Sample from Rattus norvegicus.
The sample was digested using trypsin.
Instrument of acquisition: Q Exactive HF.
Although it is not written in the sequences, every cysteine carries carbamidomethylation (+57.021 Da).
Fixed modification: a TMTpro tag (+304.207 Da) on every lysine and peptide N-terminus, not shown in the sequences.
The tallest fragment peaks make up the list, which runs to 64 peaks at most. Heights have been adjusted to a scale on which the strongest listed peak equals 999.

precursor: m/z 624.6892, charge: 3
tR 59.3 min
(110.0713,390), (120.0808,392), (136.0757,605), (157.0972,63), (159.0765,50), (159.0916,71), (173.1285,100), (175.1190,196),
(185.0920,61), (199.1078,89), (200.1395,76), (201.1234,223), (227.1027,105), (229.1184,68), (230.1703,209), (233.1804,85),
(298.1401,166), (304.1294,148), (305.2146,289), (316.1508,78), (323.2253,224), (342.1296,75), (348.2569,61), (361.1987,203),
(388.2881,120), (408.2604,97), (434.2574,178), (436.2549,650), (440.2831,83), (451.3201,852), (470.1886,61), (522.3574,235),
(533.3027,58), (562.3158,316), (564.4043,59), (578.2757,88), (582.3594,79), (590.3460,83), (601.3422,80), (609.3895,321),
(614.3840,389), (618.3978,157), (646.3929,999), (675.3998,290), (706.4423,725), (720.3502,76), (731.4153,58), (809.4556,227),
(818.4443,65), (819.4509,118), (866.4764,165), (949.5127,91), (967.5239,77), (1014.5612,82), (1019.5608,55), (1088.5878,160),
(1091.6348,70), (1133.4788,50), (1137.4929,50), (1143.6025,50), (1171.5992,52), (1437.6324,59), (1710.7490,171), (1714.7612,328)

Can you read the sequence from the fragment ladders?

The precursor ion (m/z 624.6892, charge 3+) has a neutral mass of 1871.046 Da.

y series, reading in from the C-terminus, initial value water plus a proton (19.018):
y1 451.3201: +432.3023 = K(+304.21)
y2 522.3574: +71.0373 = A
y3 609.3895: +87.0321 = S
y4 706.4423: +97.0528 = P
Intact peptide (MH+) less the final y ion: 1165.61 = an unread stretch

The b ions, taken from the N-terminus, build up from a proton (1.007):
b1 436.2549: +435.2476 = M with the terminal +304.21
b2 533.3027: +97.0478 = P
b3 646.3929: +113.0902 = L/I
b4 809.4556: +163.0627 = Y
b5 866.4764: +57.0208 = G
b6 967.5239: +101.0475 = T

b 967.5239 plus y 706.4423 differs from the neutral mass plus two protons by 199.09 = perhaps A + Q (order unknown)

These singly charged ions give only part of the sequence: MPLYGT[gap 199.09]PSAK. Mass does not tell L from I, so L stands for either.

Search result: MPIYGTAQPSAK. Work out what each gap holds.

199.09 = AQ (calculated 199.096)
The peptide's calculated mass is 1871.047 Da.

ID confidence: 99%
Matched peaks:
646.3929,b3
451.3201,y1
706.4423,y4
436.2549,b1
136.0757,imm. Y
609.3895,y3
305.2146,cleaved tag
522.3574,y2
809.4556,b4
866.4764,b5
618.3978,a3
408.2604,a1
949.5127,b6-H2O
967.5239,b6
157.0972,internal PS-CO
185.0920,internal PS
533.3027,b2
159.0765,internal GT